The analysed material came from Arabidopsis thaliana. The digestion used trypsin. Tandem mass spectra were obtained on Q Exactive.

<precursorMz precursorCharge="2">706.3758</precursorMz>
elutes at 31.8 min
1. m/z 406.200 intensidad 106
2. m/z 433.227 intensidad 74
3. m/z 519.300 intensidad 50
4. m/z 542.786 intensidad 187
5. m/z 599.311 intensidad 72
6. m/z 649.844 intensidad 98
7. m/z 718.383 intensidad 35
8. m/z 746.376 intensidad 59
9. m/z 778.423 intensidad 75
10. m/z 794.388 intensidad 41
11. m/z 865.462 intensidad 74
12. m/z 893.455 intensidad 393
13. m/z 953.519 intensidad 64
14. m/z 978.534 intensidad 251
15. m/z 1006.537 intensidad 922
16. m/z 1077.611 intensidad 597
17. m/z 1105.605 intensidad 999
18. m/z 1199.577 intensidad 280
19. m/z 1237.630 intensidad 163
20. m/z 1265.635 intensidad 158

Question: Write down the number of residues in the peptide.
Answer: Residue count: 11.

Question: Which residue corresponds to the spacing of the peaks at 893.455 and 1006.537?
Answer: The gap amounts to 113.082; the matching residue is leucine or isoleucine (L/I) at residue mass 113.084.

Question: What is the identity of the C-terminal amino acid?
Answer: That is lysine (K).

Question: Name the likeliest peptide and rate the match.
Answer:
* LVDDRFFLVC[Carbamidomethyl]K (0.99)

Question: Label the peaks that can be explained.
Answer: 519.30 = y(4) | 542.79 = y(8)++ | 1199.58 = y(9) +D | 649.84 = y(10)++ +V | 599.31 = b(5) | 746.38 = b(6) +F | 893.46 = b(7) +F | 1006.54 = b(8) +L | 1105.61 = b(9) +V | 1265.64 = b(10) +C[Carbamidomethyl] | 865.46 = a(7) | 1077.61 = a(9)

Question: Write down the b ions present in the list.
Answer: b5, b6, b7, b8, b9 and b10.